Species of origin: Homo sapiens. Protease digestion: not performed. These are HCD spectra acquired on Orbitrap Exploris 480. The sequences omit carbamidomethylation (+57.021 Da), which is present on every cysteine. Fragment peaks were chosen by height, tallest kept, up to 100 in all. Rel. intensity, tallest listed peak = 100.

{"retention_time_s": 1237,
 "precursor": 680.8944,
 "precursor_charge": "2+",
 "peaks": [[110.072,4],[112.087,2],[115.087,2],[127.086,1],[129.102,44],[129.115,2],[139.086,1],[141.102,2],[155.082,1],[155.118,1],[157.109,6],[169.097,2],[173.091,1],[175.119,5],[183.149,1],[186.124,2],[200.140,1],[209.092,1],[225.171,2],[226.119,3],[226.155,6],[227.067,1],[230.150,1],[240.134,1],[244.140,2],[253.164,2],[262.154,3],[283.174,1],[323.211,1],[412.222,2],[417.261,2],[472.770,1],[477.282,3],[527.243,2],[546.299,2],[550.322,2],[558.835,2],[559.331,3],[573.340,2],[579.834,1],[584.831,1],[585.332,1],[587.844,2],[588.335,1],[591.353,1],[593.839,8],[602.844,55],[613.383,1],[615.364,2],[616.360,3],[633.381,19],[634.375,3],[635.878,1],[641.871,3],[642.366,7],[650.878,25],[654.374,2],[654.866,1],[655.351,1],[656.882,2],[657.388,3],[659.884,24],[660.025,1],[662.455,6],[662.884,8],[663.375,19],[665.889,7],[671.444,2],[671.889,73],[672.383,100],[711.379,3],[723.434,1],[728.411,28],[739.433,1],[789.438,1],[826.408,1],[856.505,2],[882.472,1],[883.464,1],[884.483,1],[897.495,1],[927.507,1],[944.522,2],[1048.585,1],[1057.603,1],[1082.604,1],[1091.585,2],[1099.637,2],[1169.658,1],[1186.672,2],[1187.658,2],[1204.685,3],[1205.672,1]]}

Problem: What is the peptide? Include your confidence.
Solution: RIFPVDKSRSR
ID confidence: 99%
Close rivals: -

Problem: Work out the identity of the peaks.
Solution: y1 175.119; y2 262.154; y5 633.381; y8 944.522; y8++ 472.770; y9++ 546.299; y10 1204.685; y10++ 602.844; b3 417.261; b5 613.383; b6 728.411; b7 856.505; b9 1099.637; b9++ 550.322; b10 1186.672; b10++ 593.839; y1-H2O 157.109; y2-H2O 244.140; y5-H2O 615.364; y8-NH3 927.507; y10-NH3 1187.658; b2-NH3 253.164; b6-NH3 711.379; b9-NH3 1082.604; b10-H2O++ 584.831; a1 129.115; p-H2O++ 671.889; p-NH3++ 672.383; immonium R-NH3 112.087; b10-H2O++ 13C 585.332